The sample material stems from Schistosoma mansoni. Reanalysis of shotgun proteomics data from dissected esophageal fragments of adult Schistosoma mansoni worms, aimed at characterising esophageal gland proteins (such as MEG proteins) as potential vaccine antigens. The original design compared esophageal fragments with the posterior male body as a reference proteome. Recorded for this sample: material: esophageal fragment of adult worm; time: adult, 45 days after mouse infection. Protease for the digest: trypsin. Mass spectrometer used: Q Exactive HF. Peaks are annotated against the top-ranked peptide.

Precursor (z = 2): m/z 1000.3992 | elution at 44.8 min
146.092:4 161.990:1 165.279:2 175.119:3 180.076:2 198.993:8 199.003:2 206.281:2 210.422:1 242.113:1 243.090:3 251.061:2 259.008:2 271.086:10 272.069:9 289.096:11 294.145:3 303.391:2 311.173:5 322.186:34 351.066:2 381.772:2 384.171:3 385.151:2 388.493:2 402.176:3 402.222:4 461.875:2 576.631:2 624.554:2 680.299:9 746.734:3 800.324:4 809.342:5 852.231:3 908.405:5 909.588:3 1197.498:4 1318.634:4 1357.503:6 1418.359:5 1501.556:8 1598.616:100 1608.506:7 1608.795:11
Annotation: 175.119 is y(1) +R | 322.186 is y(2) +F | 680.299 is y(5) +END | 809.342 is y(6) +E | 908.405 is y(7) +V | 1197.498 is y(9) +C(+57.02)E | 1357.503 is y(10) +C(+57.02) | 1501.556 is y(12) +GS | 1598.616 is y(13) +P | 289.096 is b(2) +QC(+57.02) | 402.176 is b(3) +L | 271.086 is b(2)-H2O | 272.069 is b(2)-NH3 | 384.171 is b(3)-H2O | 385.151 is b(3)-NH3 | 242.113 is int PGS
Assignment: QC(+57.02)LPGSC(+57.02)C(+57.02)EVEENDFR [very high]
PTMs: carbamidomethylation on C2, carbamidomethylation on C7 and carbamidomethylation on C8
Calculated mass: 1998.7870 Da
Backbone bonds with an ion: 10 of 15